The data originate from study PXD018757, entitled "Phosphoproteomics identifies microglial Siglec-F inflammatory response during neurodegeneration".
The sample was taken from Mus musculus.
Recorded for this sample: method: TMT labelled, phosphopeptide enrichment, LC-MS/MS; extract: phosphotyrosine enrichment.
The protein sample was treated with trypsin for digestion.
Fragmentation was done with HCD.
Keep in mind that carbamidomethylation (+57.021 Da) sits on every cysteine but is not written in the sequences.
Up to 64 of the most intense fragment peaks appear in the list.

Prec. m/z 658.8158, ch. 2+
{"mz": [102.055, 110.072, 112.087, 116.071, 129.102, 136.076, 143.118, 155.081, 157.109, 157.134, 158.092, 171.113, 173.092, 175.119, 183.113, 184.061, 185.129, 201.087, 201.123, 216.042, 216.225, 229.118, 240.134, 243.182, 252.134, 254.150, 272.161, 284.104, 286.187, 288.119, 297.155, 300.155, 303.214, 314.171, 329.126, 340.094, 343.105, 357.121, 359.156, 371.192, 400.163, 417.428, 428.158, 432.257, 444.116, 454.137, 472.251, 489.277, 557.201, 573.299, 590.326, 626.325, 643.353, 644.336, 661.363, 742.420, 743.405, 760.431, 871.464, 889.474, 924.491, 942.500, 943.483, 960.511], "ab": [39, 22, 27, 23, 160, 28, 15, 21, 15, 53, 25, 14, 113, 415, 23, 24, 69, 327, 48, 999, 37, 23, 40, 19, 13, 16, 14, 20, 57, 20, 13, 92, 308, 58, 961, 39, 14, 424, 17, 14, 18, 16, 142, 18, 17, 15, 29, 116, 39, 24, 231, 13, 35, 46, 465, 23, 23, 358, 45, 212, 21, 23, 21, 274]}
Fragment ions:
m/z 175.119: y1+ +R
m/z 303.214: y2+ +K
m/z 432.257: y3+ +E
m/z 489.277: y4+ +G
m/z 590.326: y5+ +T
m/z 661.363: y6+ +A
m/z 760.431: y7+ +V
m/z 889.474: y8+ +E
m/z 960.511: y9+ +A
m/z 357.121: b2+ +Y[Phospho]L
m/z 428.158: b3+ +A
m/z 557.201: b4+ +E
m/z 157.109: y1-H2O+
m/z 158.092: y1-NH3+
m/z 286.187: y2-NH3+
m/z 472.251: y4-NH3+
m/z 573.299: y5-NH3+
m/z 643.353: y6-H2O+
m/z 644.336: y6-NH3+
m/z 742.420: y7-H2O+
m/z 743.405: y7-NH3+
m/z 871.464: y8-H2O+
m/z 942.500: y9-H2O+
m/z 943.483: y9-NH3+
m/z 216.042: a1+
m/z 329.126: a2+
m/z 400.163: a3+
m/z 143.118: int VA-CO
m/z 155.081: int AT-H2O
m/z 157.134: int LA-CO
m/z 171.113: int VA
m/z 173.092: int AT
m/z 185.129: int LA
m/z 201.087: int AE
m/z 201.123: int EV-CO
m/z 229.118: int EV
m/z 254.150: int VAT-H2O
m/z 272.161: int VAT
m/z 288.119: int TGE
m/z 300.155: int AEV
m/z 314.171: int LAE
m/z 359.156: int ATGE
m/z 371.192: int AEVA
m/z 102.055: imm E
m/z 112.087: imm R-NH3
m/z 136.076: imm Y
Sequence: Y[Phospho]LAEVATGEKR
Match probability: 95%
Calculated mass: 1315.6173 Da
Precursor mass error: -0.2 ppm
Matched intensity: 92%
Cleavages seen: 9 of 10
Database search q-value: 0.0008
Protein: 14-3-3 protein gamma (Ywhag, P61982)
Position in protein: 133-143
Observed mass: 1315.617 Da